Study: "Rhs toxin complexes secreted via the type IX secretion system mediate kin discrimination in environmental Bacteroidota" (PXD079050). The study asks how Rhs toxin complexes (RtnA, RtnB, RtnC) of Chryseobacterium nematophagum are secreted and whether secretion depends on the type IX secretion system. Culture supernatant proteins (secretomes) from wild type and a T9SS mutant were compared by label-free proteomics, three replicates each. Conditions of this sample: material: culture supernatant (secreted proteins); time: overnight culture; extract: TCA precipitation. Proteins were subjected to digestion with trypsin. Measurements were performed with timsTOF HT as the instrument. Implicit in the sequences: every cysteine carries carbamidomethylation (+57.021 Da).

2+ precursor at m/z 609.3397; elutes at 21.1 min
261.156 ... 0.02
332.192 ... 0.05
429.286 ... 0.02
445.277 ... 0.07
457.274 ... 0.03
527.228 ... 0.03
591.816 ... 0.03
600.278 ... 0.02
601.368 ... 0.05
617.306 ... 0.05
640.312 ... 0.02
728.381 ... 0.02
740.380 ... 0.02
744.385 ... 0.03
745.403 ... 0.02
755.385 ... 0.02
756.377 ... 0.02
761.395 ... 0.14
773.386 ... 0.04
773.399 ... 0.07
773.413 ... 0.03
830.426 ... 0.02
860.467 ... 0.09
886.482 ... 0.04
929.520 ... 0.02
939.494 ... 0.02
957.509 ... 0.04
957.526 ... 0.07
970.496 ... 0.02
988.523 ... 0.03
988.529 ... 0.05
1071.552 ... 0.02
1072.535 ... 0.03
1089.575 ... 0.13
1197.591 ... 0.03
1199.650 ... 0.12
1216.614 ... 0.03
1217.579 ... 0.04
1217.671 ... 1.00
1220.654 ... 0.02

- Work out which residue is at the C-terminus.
  K = lysine.

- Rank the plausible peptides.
  * KTQVCGVLANK (prob. 0.99)

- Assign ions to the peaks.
  261.156 → y2
332.192 → y3
445.277 → y4
601.368 → y6
761.395 → y7
860.467 → y8
988.523 → y9
1089.575 → y10
457.274 → b4
617.306 → b5
773.399 → b7
886.482 → b8
957.526 → b9
1071.552 → b10
1072.535 → y10-NH3
600.278 → b5-NH3
755.385 → b7-H2O
756.377 → b7-NH3
939.494 → b9-H2O
745.403 → a7
929.520 → a9
1217.671 → precursor

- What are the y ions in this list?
  y2, y3, y4, y6, y7, y8, y9 and y10.

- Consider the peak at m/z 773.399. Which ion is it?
  What appears at m/z 773.399 is b7, namely the first 7 residues (KTQVCGV), charge 1+.

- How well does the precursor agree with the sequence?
  Taking 609.3372 as the calculated m/z, the error equals +4.1 ppm.